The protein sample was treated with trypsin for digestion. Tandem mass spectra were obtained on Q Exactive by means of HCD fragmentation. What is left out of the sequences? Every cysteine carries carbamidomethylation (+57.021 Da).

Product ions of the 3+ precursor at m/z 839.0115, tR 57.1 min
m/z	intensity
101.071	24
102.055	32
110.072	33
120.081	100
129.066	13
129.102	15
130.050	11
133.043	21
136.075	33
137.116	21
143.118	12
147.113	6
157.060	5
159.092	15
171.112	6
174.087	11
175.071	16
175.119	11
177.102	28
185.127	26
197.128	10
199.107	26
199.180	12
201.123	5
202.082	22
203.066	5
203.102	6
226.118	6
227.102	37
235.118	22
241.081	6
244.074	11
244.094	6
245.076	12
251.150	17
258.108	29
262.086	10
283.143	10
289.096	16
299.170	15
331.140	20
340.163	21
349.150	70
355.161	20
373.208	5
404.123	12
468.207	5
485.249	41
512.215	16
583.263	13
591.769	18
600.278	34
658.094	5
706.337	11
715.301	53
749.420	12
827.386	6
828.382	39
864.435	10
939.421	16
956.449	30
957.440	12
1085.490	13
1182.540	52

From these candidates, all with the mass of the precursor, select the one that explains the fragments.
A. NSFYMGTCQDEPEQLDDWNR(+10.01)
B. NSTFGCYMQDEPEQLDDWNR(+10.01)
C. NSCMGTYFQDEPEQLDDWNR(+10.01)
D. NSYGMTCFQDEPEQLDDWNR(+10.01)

NSFYMGTCQDEPEQLDDWNR(+10.01), choice A. How many b and y ions match? 13 for A, 11 for B, 11 for C and 11 for D.

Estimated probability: 99%
Peaks accounted for: 101.071 is immonium Q | 102.055 is immonium E | 120.081 is immonium F | 133.043 is immonium C(cam) | 136.075 is immonium Y | 159.092 is immonium W | 174.087 is a2 | 185.127 is y1 | 199.107 is EP-CO internal | 202.082 is b2 | 227.102 is EP internal | 244.074 is TC-H2O internal | 244.094 is QD internal | 245.076 is DE internal | 258.108 is EQ internal | 262.086 is TC internal | 289.096 is CQ internal | 299.170 is y2 | 331.140 is b3-H2O | 349.150 is b3 | 355.161 is PEQ internal | 404.123 is CQD internal | 485.249 is y3 | 512.215 is b4 | 583.263 is y9-NH3^2 | 591.769 is y9^2 | 600.278 is y4 | 715.301 is y5 | 828.382 is y6 | 939.421 is y7-NH3 | 956.449 is y7 | 1085.490 is y8 | 1182.540 is y9